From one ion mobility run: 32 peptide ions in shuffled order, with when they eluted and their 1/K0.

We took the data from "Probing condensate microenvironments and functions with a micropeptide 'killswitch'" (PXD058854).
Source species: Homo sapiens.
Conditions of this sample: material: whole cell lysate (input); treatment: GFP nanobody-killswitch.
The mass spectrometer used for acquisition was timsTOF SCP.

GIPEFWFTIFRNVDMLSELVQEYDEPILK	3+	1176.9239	65.3	1.157
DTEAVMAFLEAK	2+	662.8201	48.6	1.000
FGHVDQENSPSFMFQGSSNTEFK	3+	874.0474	38.4	0.950
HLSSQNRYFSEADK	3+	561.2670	16.1	0.831
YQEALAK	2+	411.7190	13.3	0.788
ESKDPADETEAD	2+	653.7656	11.3	0.915
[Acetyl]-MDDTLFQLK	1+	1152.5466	51.5	1.424
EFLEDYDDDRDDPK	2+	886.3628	25.7	1.098
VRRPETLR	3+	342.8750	11.2	0.706
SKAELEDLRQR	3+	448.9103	14.9	0.750
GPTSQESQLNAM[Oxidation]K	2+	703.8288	18.4	0.967
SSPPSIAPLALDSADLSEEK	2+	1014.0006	44.2	1.173
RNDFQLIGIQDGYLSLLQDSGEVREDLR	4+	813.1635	56.9	1.032
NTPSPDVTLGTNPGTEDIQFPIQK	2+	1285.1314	44.2	1.323
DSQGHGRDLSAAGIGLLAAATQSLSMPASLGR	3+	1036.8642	59.6	1.124
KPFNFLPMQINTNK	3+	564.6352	42.4	0.823
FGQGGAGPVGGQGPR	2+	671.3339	17.7	0.939
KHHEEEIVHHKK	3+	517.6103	9.9	0.776
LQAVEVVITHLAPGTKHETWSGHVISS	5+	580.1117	43.8	0.843
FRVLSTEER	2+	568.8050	20.0	0.915
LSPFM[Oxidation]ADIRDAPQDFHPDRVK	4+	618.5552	38.7	0.897
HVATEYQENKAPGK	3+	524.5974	11.3	0.853
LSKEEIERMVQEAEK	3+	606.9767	37.3	0.884
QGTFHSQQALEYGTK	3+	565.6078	19.5	0.787
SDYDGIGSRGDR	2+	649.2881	13.5	0.955
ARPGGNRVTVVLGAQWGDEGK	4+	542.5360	31.1	0.869
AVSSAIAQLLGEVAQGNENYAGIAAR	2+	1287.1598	60.8	1.400
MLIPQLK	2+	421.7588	37.1	0.770
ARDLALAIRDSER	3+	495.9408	22.8	0.821
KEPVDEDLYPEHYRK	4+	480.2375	19.9	0.744
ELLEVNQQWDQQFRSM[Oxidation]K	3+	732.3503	38.8	0.905
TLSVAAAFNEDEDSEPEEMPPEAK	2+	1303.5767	40.1	1.306